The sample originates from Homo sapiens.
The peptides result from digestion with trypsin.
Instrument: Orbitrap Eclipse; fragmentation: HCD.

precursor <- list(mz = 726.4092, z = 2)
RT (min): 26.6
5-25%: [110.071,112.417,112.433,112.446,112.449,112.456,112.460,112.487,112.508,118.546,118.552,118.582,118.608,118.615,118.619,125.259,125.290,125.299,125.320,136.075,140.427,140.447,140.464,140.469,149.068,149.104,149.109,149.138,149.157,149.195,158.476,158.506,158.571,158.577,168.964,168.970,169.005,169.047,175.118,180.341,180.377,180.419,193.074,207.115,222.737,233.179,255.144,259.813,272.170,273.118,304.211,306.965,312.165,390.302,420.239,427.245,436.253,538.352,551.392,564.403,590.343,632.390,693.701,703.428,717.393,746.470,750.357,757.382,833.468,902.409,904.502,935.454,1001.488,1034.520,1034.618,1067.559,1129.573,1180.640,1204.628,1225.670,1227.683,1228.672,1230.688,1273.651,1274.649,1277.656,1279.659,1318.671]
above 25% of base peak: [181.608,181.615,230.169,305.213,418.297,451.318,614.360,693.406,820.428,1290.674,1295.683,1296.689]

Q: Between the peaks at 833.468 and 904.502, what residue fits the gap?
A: Gap: 71.034 | Match: alanine (A) | Residue mass: 71.037

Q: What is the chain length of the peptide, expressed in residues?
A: Length: 11 residues.

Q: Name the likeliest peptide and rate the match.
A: [+304.2071]-LVDSGGAYLPR - 99%

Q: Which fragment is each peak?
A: y1 at 175.118 | y2 at 272.170 | y8 at 820.428 | y9 at 935.454 | y10 at 1034.520 | b1 at 418.297 | b3 at 632.390 | b6 at 833.468 | b7 at 904.502 | b8 at 1067.559 | b9 at 1180.640 | y2-NH3 at 255.144 | a1 at 390.302 | immonium Y at 136.075 | tag ion at 305.213